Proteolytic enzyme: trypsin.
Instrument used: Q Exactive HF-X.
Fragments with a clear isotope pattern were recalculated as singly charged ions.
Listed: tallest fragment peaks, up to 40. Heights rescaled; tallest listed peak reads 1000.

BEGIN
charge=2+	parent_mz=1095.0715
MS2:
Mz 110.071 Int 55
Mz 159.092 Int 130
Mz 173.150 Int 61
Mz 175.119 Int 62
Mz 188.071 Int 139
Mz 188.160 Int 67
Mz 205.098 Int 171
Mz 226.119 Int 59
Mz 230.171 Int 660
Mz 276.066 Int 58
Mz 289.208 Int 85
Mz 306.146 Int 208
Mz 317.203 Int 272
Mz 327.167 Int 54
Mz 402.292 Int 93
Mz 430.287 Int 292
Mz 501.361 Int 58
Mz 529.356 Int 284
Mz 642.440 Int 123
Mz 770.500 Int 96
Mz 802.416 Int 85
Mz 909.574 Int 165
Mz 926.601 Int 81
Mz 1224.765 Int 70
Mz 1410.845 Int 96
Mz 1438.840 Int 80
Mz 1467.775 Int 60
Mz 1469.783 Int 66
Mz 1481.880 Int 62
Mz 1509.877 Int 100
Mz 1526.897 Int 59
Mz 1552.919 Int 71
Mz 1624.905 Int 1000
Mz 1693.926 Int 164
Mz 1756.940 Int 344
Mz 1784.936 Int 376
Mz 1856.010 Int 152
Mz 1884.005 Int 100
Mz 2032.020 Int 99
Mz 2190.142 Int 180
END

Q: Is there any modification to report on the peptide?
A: Yes, it is modified: a TMT 6/10/11-plex tag on the N-terminus and carbamidomethylation on C13.

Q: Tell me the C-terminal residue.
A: W = tryptophan.

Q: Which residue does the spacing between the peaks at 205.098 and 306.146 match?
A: Difference 101.048, in line with threonine (T) (residue mass 101.048).

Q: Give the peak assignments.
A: 159.092 [Imm-W] | 205.098 [y1] | 226.119 [int(PQ)] | 230.171 [whole tag] | 276.066 [int(DC[Carbamidomethyl])] | 289.208 [a1] | 306.146 [y2] | 317.203 [b1] | 327.167 [int(PQT)] | 402.292 [a2] | 430.287 [b2] | 501.361 [a3] | 529.356 [b3] | 642.440 [b4] | 770.500 [b5] | 909.574 [b6-NH3] | 926.601 [b6] | 1410.845 [a10] | 1438.840 [b10] | 1481.880 [a11] | 1509.877 [b11] | 1624.905 [b12] | 1756.940 [a13] | 1784.936 [b13] | 1856.010 [a14] | 1884.005 [b14]

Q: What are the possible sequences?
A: [TMT6plex]-SLVLQRPQTWADC[Carbamidomethyl]VTW (99%)